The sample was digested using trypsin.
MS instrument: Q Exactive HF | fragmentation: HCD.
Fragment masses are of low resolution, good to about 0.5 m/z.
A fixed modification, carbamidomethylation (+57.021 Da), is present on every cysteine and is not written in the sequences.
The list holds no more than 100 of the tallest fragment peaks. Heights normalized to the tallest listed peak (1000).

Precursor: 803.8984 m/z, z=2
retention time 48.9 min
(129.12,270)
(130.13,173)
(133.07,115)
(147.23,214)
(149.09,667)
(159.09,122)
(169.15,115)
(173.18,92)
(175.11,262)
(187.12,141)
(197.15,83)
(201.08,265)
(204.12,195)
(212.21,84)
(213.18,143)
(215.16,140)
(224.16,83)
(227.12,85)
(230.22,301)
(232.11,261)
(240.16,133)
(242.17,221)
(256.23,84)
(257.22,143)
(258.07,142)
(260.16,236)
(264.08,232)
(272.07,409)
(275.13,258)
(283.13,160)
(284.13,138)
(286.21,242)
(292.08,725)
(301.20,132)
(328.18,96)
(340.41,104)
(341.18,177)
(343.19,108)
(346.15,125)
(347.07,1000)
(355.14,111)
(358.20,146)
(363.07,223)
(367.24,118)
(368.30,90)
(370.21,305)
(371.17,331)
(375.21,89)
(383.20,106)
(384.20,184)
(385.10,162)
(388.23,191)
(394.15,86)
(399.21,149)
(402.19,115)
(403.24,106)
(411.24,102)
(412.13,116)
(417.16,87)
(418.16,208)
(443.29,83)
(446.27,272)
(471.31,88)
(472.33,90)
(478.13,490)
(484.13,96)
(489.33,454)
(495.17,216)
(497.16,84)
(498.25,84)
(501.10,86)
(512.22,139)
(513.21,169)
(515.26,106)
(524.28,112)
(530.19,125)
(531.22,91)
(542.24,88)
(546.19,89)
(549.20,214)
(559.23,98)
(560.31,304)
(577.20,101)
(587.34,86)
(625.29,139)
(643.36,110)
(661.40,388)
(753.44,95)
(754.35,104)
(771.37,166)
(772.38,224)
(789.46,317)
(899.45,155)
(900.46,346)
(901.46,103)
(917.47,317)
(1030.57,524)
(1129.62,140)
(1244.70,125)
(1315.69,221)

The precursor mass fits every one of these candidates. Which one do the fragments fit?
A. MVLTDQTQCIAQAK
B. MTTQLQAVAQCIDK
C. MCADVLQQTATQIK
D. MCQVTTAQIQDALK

C, namely MCADVLQQTATQIK.

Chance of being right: 0.99
What each peak is: y1 = 147.23, y2 = 260.16, y3 = 388.23, y4 = 489.33, y5 = 560.31, y6 = 661.40, y7 = 789.46, y8 = 917.47, y9 = 1030.57, y10 = 1129.62, y11 = 1244.70, y12 = 1315.69, b2 = 292.08, b3 = 363.07, b4 = 478.13, b5 = 577.20, y1-H2O = 129.12, y2-H2O = 242.17, y3-H2O = 370.21, y3-NH3 = 371.17, y4-H2O = 471.31, y6-H2O = 643.36, y7-NH3 = 772.38, y8-H2O = 899.45, y8-NH3 = 900.46, b5-H2O = 559.23, a2 = 264.08, a5 = 549.20, y8-NH3 isotope = 901.46